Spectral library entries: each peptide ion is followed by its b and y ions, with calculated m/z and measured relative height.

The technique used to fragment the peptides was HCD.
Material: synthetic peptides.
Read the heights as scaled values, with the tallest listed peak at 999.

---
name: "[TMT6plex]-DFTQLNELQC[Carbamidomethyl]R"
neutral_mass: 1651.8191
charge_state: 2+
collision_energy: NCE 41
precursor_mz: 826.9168
x: [175.119,335.150,345.197,463.208,492.266,576.292,581.288,593.313,705.335,721.372,819.378,834.456,932.462,948.499,1060.520,1077.541,1161.568,1190.625,1308.636]
h: [450,160,999,120,380,400,20,440,90,819,140,320,140,270,120,230,110,30,260]
label: ["y1","y2","b1","y3","b2","y4","y9²⁺","b3","y5","b4","y6","b5","y7","b6","y8","b7","y9","b8","y10"]

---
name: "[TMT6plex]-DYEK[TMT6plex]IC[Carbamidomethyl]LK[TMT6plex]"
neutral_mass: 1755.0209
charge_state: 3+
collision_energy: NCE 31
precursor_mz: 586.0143
x: [325.199,345.197,376.276,489.360,497.784,508.260,554.326,560.370,624.891,634.341,637.303,649.390,690.883,706.423,762.474,994.561,1107.645,1380.760]
h: [20,579,350,250,410,90,549,699,250,370,310,549,260,999,230,20,30,20]
label: ["y3²⁺","b1","y1","y2","b4²⁺","b2","b5²⁺","y5²⁺","y6²⁺","b6²⁺","b3","y3","b7²⁺","y7²⁺","y4","b4","b5","b7"]

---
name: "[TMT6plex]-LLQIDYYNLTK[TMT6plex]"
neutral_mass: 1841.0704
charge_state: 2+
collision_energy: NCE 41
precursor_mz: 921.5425
x: [343.254,376.276,434.260,456.338,477.323,584.397,590.407,697.481,704.450,812.508,867.514,975.571,1030.577,1138.635,1145.604,1252.677,1258.688,1365.762,1386.747,1499.831]
h: [999,410,120,649,360,779,160,140,190,719,130,180,160,90,90,90,50,20,20,20]
label: ["b1","y1","y5²⁺","b2","y2","b3","y3","b4","y4","b5","y5","b6","y6","b7","y7","b8","y8","b9","y9","y10"]

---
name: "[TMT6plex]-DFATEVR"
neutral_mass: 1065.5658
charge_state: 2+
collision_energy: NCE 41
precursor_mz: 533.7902
x: [175.119,274.187,345.197,403.230,492.266,504.278,563.303,575.315,664.350,722.383,793.393,892.461]
h: [699,999,350,30,260,40,400,60,310,410,360,40]
label: ["y1","y2","b1","y3","b2","y4","b3","y5","b4","y6","b5","b6"]

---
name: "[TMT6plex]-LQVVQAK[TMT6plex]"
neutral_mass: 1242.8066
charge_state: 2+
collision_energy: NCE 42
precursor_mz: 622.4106
x: [343.254,376.276,447.313,471.313,570.381,575.371,669.450,674.440,773.508,797.508,868.545,901.567]
h: [709,889,430,999,579,430,290,320,140,180,50,100]
label: ["b1","y1","y2","b2","b3","y3","b4","y4","y5","b5","b6","y6"]

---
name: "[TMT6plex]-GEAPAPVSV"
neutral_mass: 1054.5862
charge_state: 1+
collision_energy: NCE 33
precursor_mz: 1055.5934
x: [205.118,287.192,401.239,416.234,472.277,487.271,569.329,584.324,640.366,655.361,752.414,851.482,938.514]
h: [30,60,340,569,30,919,170,290,60,999,50,260,110]
label: ["y2","b1","y4","b2","y5","b3","y6","b4","y7","b5","b6","b7","b8"]

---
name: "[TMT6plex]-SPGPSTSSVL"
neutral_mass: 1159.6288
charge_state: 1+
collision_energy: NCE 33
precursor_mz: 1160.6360
x: [317.202,414.255,471.276,655.361,690.367,747.388,756.409,843.441,844.441,930.473,1029.541]
h: [559,20,210,140,110,40,140,140,999,260,230]
label: ["b1","b2","b3","b5","y7","y8","b6","b7","y9","b8","b9"]

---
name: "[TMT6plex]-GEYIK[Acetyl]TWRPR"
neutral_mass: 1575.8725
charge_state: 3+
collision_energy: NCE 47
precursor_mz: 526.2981
x: [175.119,272.172,287.192,307.680,358.204,416.234,428.273,443.256,499.798,579.298,614.352,692.382,715.400,862.487,885.505,963.535,998.589]
h: [450,410,140,30,30,999,20,30,30,689,80,120,40,30,40,20,10]
label: ["y1","y2","b1","y4²⁺","y5²⁺","b2","y3","y6²⁺","y7²⁺","b3","y4","b4","y5","b5","y6","b6","y7"]

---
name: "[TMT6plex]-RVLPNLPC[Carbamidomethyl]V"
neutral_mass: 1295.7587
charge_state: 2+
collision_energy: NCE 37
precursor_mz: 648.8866
x: [118.086,278.117,348.242,375.170,386.271,405.263,461.805,485.340,488.254,510.332,590.347,598.424,695.477,699.349,809.519,922.604]
h: [10,529,50,999,110,689,400,60,60,200,140,160,10,30,559,350]
label: ["y1","y2","b4²⁺","y3","b1","b5²⁺","b6²⁺","b2","y4","b7²⁺","b8²⁺","b3","b4","y6","b5","b6"]

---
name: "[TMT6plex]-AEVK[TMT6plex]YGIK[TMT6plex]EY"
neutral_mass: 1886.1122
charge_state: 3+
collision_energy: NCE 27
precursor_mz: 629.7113
x: [301.207,430.250,443.792,525.323,529.318,553.834,610.376,668.382,679.908,729.442,793.963,838.487,1001.551]
h: [211,500,423,538,231,403,615,442,365,999,787,480,423]
label: ["b1","b2","b4²⁺","b5²⁺","b3","b6²⁺","b7²⁺","y3","y7²⁺","y8²⁺","y9²⁺","y5","y6"]

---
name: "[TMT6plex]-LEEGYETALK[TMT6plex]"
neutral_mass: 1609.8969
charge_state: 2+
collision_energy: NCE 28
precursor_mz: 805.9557
x: [343.254,376.276,472.297,489.360,560.397,601.339,658.361,661.445,790.487,821.424,950.467,953.551,1010.572,1051.515,1122.552,1139.615,1235.636,1268.657]
h: [739,999,829,509,400,889,240,779,420,400,549,160,709,250,400,450,470,639]
label: ["b1","y1","b2","y2","y3","b3","b4","y4","y5","b5","b6","y6","y7","b7","b8","y8","b9","y9"]

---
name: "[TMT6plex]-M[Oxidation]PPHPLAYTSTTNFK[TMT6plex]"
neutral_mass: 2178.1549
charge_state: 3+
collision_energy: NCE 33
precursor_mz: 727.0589
x: [354.689,376.276,377.206,403.215,459.757,474.258,495.276,523.344,576.807,627.331,637.387,670.847,708.370,736.403,738.435,839.482,901.986,926.514,1027.562,1190.625,1261.663]
h: [856,619,285,190,761,48,999,333,333,143,380,48,714,143,428,333,48,523,380,238,190]
label: ["b4²⁺","y1","b1","b5²⁺","b6²⁺","b2","b7²⁺","y2","b8²⁺","b9²⁺","y3","b10²⁺","b4","y11²⁺","y4","y5","y14²⁺","y6","y7","y8","y9"]

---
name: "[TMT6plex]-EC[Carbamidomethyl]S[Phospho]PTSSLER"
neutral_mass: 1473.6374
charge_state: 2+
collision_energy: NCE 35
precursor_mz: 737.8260
x: [175.119,304.162,359.213,417.246,504.278,519.243,591.310,686.242,789.410,1300.533]
h: [619,70,390,50,140,170,150,20,999,50]
label: ["y1","y2","b1","y3","y4","b2","y5","b3","y7","b9"]

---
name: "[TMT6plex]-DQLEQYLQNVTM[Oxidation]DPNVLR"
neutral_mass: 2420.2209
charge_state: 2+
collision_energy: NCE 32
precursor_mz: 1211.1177
x: [175.119,288.203,345.197,387.271,473.256,586.340,598.367,713.394,715.382,843.441,961.477,1006.504,1119.588,1174.589,1247.647,1302.647,1361.690,1460.758]
h: [70,20,110,10,90,80,999,30,130,110,20,90,60,10,40,10,20,20]
label: ["y1","y2","b1","y3","b2","b3","y5","y6","b4","b5","y8","b6","b7","y10","b8","y11","b9","b10"]